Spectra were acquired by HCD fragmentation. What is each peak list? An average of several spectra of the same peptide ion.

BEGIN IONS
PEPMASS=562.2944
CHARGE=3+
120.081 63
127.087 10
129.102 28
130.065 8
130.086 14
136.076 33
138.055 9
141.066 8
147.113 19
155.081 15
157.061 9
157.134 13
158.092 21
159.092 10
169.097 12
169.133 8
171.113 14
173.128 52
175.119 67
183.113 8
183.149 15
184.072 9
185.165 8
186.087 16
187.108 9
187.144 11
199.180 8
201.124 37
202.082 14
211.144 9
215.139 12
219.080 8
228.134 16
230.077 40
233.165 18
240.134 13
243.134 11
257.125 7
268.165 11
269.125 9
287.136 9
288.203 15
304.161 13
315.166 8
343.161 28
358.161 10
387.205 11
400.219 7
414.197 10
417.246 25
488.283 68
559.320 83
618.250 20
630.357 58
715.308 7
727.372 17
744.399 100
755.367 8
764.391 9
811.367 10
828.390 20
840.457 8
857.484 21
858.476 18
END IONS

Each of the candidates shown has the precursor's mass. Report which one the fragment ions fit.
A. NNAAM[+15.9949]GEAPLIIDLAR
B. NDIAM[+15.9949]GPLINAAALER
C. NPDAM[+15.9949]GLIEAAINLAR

It is B, NDIAM[+15.9949]GPLINAAALER.

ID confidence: 99%
Ions assigned: GP-CO internal = 127.087, GP internal = 155.081, y1-NH3 = 158.092, y1 = 175.119, PL-CO internal = 183.149, NA internal = 186.087, a2 = 202.082, PL internal = 211.144, LE-CO internal = 215.139, AM[+15.9949] internal = 219.080, IN internal = 228.134, b2 = 230.077, LE internal = 243.134, NAA internal = 257.125, GPL internal = 268.165, y2-NH3 = 287.136, y2 = 304.161, a3 = 315.166, b3 = 343.161, y3-NH3 = 400.219, b4 = 414.197, y3 = 417.246, y4 = 488.283, y5 = 559.320, b6 = 618.250, y6 = 630.357, b7 = 715.308, y7-NH3 = 727.372, y7 = 744.399, b8-CH4SO = 764.391, b8-NH3 = 811.367, b8 = 828.390, y8-NH3 = 840.457, y8 = 857.484, y8 iso1 = 858.476